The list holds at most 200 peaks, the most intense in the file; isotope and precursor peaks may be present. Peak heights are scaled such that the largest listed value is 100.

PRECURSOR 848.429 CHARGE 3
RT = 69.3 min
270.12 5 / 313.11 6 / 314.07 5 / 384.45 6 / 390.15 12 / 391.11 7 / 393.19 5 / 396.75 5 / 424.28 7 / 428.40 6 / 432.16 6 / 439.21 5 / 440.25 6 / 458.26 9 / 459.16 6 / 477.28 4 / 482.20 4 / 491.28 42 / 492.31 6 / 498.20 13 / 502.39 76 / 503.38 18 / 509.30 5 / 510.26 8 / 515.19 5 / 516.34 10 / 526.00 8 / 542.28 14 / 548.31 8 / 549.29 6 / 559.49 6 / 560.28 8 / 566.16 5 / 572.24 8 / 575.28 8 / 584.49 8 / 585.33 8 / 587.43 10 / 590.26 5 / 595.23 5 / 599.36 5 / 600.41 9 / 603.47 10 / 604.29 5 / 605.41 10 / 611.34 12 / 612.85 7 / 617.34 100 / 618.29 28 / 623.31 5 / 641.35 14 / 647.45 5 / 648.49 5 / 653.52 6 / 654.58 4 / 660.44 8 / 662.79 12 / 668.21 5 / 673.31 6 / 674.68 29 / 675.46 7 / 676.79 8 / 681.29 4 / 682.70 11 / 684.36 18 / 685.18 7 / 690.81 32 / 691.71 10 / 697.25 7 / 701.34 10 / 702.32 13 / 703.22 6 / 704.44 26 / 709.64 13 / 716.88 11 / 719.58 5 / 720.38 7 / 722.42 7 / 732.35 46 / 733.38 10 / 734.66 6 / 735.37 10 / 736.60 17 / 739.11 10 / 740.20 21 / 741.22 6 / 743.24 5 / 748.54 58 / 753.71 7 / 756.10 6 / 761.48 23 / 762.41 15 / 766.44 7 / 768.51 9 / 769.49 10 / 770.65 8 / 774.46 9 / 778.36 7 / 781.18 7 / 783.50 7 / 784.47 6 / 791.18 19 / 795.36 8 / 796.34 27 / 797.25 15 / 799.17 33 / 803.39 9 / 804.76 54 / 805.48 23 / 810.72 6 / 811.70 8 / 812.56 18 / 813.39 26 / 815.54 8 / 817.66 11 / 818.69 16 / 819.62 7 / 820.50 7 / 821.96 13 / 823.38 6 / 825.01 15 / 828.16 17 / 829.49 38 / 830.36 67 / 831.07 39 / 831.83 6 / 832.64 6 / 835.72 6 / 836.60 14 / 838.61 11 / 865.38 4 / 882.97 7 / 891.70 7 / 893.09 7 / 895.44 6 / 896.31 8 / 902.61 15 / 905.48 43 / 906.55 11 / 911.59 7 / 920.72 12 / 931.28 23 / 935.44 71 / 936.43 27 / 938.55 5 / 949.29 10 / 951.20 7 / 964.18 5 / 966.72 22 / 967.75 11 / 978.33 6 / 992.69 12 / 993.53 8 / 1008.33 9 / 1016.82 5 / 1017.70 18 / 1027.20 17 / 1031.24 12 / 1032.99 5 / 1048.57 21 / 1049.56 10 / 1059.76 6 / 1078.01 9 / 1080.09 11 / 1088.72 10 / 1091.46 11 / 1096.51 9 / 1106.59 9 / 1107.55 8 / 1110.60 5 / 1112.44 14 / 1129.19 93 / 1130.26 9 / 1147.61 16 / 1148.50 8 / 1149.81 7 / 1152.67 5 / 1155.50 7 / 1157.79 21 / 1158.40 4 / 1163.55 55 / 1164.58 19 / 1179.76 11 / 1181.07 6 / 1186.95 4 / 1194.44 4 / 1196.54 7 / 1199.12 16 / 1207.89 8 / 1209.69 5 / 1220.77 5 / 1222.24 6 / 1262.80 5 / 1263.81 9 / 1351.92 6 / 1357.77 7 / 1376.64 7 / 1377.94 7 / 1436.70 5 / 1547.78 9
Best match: [Carbamidomethyl]-KTPVKEPNSENVDISSGGGVTGWK, probability 0.55; else K[Carbamidomethyl]TPVKEPNSENVDISSGGGVTGWK, probability 0.30; else anything else, probability 0.15
Fragment assignments for the first candidate:
270.12	b2-17
390.15	y3
491.28	y4
492.31	y4+i
590.26	y5
611.34	b5
641.35	b11^2
647.45	y6
690.81	b12^2
704.44	y7
722.42	b6-18
748.54	b13^2
761.48	y8
804.76	b14^2
902.61	y18^2
920.72	b17^2
935.44	y10
936.43	y10+i
1027.20	b20^2
1031.24	y20^2
1048.57	y11
1049.56	y11+i
1078.01	b21^2
1129.19	y22^2
1163.55	y12
1164.58	y12+i
1179.76	y23^2
1199.12	b23^2
1376.64	y14

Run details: The biological material was derived from Canis lupus familiaris. Conditions of this sample: strain: MDCK; material: extracellular vesicles from conditioned medium; medium: MEM with 5% exosome-depleted FBS; extract: ultracentrifugation pellet, tryptic digest. Digestion of the proteins employed trypsin. Data acquired on LTQ Orbitrap Elite. Fragment masses are of low resolution, good to about 0.5 m/z.